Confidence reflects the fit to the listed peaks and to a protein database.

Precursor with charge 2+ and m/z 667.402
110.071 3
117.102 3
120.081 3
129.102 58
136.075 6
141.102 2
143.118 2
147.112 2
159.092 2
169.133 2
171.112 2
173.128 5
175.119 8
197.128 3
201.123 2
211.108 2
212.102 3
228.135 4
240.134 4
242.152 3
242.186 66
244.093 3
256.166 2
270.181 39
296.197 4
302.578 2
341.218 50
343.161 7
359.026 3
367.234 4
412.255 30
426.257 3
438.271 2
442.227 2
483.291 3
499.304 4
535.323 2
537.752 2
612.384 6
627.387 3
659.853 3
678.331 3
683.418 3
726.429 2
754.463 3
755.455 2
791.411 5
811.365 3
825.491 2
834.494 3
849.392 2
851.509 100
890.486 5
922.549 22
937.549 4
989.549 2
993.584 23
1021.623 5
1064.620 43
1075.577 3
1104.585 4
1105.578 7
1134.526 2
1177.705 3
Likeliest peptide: [Carbamidomethyl]-VLAAAPAAPVVAAR
Probability: 85%
Close rivals: another sequence or form [15%]
Modifications: carbamidomethylation on the N-terminus; Chemical formula: C60H104N18O16; Matched intensity: 80%; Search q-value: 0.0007; Source protein: Uncharacterized protein (GEV33_006682, A0A8J6HK45); Stretches of unproven order: P9-A13
Assignments:
110.071 3 unassigned
117.102 3 unassigned
120.081 3 unassigned
129.102 58 a1
136.075 6 unassigned
141.102 2 unassigned
143.118 2 VA-CO internal
147.112 2 unassigned
159.092 2 unassigned
169.133 2 PV-CO internal
171.112 2 VA internal
173.128 5 unassigned
175.119 8 y1
197.128 3 PV internal
201.123 2 unassigned
211.108 2 unassigned
212.102 3 unassigned
228.135 4 unassigned
240.134 4 AAP internal
242.152 3 unassigned
242.186 66 a2
244.093 3 unassigned
256.166 2 LAA internal
270.181 39 b2
296.197 4 PVV internal
302.578 2 unassigned
341.218 50 b3
343.161 7 unassigned
359.026 3 unassigned
367.234 4 APVV internal
412.255 30 b4
426.257 3 y9^2
438.271 2 PVVAA internal
442.227 2 unassigned
483.291 3 b5
499.304 4 unassigned
535.323 2 PAAPVV internal
537.752 2 unassigned
612.384 6 y6
627.387 3 unassigned
659.853 3 unassigned
678.331 3 unassigned
683.418 3 y7
726.429 2 unassigned
754.463 3 y8
755.455 2 unassigned
791.411 5 unassigned
811.365 3 unassigned
825.491 2 unassigned
834.494 3 unassigned
849.392 2 unassigned
851.509 100 y9
890.486 5 unassigned
922.549 22 y10
937.549 4 unassigned
989.549 2 unassigned
993.584 23 y11
1021.623 5 unassigned
1064.620 43 y12
1075.577 3 unassigned
1104.585 4 unassigned
1105.578 7 unassigned
1134.526 2 unassigned
1177.705 3 y13

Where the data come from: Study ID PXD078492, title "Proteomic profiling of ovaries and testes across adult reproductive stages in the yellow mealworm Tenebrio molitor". The sample was taken from Tenebrio molitor. The sample: material: ovary; time: 1 days post-eclosion. Proteins were cut into peptides with trypsin. Run on Q Exactive HF, fragmented with HCD.